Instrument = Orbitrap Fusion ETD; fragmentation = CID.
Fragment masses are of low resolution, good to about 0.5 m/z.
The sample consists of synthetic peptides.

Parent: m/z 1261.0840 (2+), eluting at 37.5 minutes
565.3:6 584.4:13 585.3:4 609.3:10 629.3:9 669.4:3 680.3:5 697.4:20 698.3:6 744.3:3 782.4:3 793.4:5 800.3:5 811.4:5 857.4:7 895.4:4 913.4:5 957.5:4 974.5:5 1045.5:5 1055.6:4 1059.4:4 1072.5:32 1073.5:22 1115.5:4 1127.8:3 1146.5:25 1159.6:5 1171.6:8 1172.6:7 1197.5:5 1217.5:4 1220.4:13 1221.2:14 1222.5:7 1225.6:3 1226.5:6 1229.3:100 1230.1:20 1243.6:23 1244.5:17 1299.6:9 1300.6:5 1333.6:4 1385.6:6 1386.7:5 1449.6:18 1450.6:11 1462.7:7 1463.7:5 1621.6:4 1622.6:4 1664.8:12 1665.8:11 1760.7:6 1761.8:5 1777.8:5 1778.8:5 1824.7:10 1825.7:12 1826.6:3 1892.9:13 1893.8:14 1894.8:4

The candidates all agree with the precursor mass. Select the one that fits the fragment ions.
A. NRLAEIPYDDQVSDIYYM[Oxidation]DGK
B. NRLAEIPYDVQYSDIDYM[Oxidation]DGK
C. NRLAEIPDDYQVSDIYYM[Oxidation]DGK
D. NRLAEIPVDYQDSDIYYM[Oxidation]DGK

B
b and y ions with a match: 10 for A, 19 for B, 6 for C and 9 for D.

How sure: 0.99
Peak assignments:
| m/z | ion |
|---|---|
| 629.3 | y5 |
| 744.3 | y6 |
| 857.4 | y7 |
| 1059.4 | y9 |
| 1222.5 | y10 |
| 1449.6 | y12 |
| 1824.7 | y15 |
| 584.4 | b5 |
| 697.4 | b6 |
| 957.5 | b8 |
| 1072.5 | b9 |
| 1171.6 | b10 |
| 1299.6 | b11 |
| 1462.7 | b12 |
| 1664.8 | b14 |
| 1777.8 | b15 |
| 1892.9 | b16 |
| 1333.6 | y11-NH3 |
| 680.3 | b6-NH3 |
| 1055.6 | b9-NH3 |
| 669.4 | a6 |
| 585.3 | b5 M+1 |
| 698.3 | b6 M+1 |
| 1073.5 | b9 M+1 |
| 1172.6 | b10 M+1 |
| 1300.6 | b11 M+1 |
| 1450.6 | y12 M+1 |
| 1463.7 | b12 M+1 |
| 1665.8 | b14 M+1 |
| 1778.8 | b15 M+1 |
| 1825.7 | y15 M+1 |
| 1893.8 | b16 M+1 |